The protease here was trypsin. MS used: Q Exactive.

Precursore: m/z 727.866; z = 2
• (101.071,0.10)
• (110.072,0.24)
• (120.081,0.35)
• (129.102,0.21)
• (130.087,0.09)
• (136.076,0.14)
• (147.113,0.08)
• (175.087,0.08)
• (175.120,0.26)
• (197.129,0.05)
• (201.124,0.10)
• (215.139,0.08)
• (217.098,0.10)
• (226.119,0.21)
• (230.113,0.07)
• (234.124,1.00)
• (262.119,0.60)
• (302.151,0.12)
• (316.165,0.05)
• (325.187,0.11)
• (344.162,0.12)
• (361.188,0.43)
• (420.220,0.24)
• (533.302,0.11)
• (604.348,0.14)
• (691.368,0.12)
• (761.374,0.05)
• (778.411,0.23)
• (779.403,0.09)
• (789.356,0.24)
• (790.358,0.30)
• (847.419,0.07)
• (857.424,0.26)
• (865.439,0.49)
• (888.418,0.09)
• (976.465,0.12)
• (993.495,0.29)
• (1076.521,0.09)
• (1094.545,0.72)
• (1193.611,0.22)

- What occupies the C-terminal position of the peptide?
  Arginine, i.e. R.

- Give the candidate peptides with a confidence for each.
  NFVTQSSSAISTGR
Est. probability: 0.99

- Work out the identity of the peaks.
  234.124 -> a2, 1094.545 -> y11, 262.119 -> b2, 865.439 -> y9, 361.188 -> b3, 120.081 -> imm F, 993.495 -> y10, 175.120 -> y1, 420.220 -> y4, 778.411 -> y8, 1193.611 -> y12, 604.348 -> y6, 344.162 -> b3-NH3, 976.465 -> y10-NH3, 691.368 -> y7, 533.302 -> y5, 101.071 -> imm Q, 201.124 -> VT internal, 1076.521 -> y11-H2O, 230.113 -> TQ internal, 847.419 -> y9-H2O, 761.374 -> y8-NH3, 316.165 -> y3-NH3

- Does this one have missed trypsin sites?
  No missed cleavages.

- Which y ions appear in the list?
  y1, y4, y5, y6, y7, y8, y9, y10, y11 and y12.